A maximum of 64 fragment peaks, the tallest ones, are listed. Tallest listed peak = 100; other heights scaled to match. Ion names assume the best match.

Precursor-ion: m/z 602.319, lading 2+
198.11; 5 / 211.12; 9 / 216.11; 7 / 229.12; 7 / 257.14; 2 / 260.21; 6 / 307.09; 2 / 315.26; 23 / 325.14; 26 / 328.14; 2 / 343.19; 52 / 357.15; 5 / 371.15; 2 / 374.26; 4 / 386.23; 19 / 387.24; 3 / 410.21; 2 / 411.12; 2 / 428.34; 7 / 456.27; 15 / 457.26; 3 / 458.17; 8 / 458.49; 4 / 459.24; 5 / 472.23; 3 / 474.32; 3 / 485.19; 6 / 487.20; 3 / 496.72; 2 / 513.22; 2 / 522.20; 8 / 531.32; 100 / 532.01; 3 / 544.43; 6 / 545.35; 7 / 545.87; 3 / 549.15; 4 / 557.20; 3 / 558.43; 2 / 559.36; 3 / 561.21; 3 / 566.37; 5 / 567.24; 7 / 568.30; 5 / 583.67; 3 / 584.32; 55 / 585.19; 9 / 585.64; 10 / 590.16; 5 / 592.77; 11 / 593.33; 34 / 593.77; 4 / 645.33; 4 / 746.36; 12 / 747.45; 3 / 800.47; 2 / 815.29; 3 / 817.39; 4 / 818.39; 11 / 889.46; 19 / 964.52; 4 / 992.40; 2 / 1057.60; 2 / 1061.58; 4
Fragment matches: 315.26 y3 +PAK, 386.23 y4 +A, 457.26 y5 +A, 544.43 y6 +S, 645.33 y7 +T, 746.36 y8 +T, 817.39 y9 +A, 964.52 y10 +F, 1061.58 y11 +P, 531.32 y11++, 387.24 b4, 458.17 b5 +A, 559.36 b6 +T, 818.39 b9 +TSA, 889.46 b10 +A, 1057.60 b12 +PA, 522.20 y11-H2O++, 593.33 prec-H2O++
Peptide: AAPFATTSAAPAK (confident, 99%)
Mods: none | Elemental formula: C54H86N14O17 | Monoisotopic mass: 1202.6295 Da | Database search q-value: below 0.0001 | Taxon: Prymnesium parvum | Precursor neutral mass: 1202.623 Da

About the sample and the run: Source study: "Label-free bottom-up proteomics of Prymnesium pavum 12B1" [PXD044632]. Sampled organism(s): Prymnesium parvum. Sample details: strain: 12B1; material: lyophilized cell pellet; extract: tryptic peptides (urea/SDS lysate). Digestion protease: trypsin. Mass spectrometer Orbitrap Fusion, fragmentation CID. Low-resolution MS/MS; allow 0.5 m/z on fragment masses.